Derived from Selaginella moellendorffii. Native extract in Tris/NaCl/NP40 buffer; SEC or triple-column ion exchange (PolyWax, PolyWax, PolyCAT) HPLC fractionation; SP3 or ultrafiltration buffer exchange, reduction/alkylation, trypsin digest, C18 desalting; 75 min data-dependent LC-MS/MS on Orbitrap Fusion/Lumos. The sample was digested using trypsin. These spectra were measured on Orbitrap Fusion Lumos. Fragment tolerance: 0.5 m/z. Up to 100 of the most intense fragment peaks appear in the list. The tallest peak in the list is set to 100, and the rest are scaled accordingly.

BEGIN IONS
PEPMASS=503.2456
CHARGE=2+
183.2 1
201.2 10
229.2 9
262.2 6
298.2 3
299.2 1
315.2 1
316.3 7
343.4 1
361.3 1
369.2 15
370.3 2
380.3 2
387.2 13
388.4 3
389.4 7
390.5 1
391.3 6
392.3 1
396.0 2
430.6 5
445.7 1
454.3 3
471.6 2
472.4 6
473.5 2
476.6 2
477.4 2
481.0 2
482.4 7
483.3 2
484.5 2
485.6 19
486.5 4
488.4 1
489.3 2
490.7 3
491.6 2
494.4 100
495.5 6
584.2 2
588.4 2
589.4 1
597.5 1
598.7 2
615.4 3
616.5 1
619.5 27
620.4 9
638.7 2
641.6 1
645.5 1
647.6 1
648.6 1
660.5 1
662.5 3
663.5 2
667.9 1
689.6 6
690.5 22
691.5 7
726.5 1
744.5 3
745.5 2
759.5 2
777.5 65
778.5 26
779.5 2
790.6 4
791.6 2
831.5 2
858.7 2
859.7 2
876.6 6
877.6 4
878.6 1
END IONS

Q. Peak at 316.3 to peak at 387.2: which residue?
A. Spacing 70.9 -> alanine (A), residue mass 71.0.

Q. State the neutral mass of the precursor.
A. It is 1004.477 Da, since (m/z − 1.00728) × 2 gives that value.

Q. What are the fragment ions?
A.
262.2 y2
391.3 y3
619.5 y5
690.5 y6
777.5 y7
389.4 y7 2+
229.2 b2
316.3 b3
387.2 b4
615.4 b6
744.5 b7
489.3 y4-NH3
298.2 b3-H2O
369.2 b4-H2O
482.4 b5-H2O
201.2 a2
472.4 a5
494.4 prec-H2O 2+
370.3 b4-H2O M+1
388.4 b4 M+1
392.3 y3 M+1
483.3 b5-H2O M+1
616.5 b6 M+1
620.4 y5 M+1
691.5 y6 M+1
745.5 b7 M+1
778.5 y7 M+1

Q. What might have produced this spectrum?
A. DLSAIDESR (confidence 0.99)